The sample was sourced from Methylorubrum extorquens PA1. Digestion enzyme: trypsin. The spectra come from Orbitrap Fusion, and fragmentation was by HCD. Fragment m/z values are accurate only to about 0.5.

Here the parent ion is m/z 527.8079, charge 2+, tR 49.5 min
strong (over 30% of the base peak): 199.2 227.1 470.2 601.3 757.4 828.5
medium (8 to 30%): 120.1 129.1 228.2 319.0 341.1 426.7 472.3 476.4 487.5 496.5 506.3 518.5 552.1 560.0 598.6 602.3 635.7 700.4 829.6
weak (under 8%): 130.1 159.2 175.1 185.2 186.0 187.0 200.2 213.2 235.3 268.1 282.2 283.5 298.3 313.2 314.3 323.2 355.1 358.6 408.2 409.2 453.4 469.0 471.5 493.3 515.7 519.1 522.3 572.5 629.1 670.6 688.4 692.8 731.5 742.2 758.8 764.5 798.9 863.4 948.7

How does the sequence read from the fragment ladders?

The uncharged mass of the precursor at m/z 527.8079 (2+) is 1053.601 Da.

y series | from C-terminus | start H2O + H+ (19.018):
y1 175.1: +156.1 = R
y? 470.2: +295.1 = an unassigned stretch
y? 601.3: +131.1 = M
y? 700.4: +99.1 = V
y? 757.4: +57.0 = G
y? 828.5: +71.1 = A
From the final y ion to the full peptide (MH+): 226.1 = possibly E + P, or L/I + L/I (order not shown)

From a start of one proton (1.007), the b ions read from the N-terminal end:
b2 227.1: +226.1 = possibly E + P, or L/I + L/I (order not shown)
b3 298.3: +71.2 = A

Partial sequence: [226.1 Da]AGVM[295.1 Da]R.

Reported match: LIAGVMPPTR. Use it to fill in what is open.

The gap of 226.1 is LI, calculated 226.168.
The gap of 295.1 is PPT, calculated 295.153.
Total: 1053.600 Da calculated, 1053.601 Da from the precursor.

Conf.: 0.99
Interpreted peaks: y8 (828.5), a2 (199.2), y4 (470.2), b2 (227.1), y5 (601.3), y7 (757.4), y8 13C (829.6), y5 13C (602.3), y6 (700.4), b3 (298.3), y1 (175.1)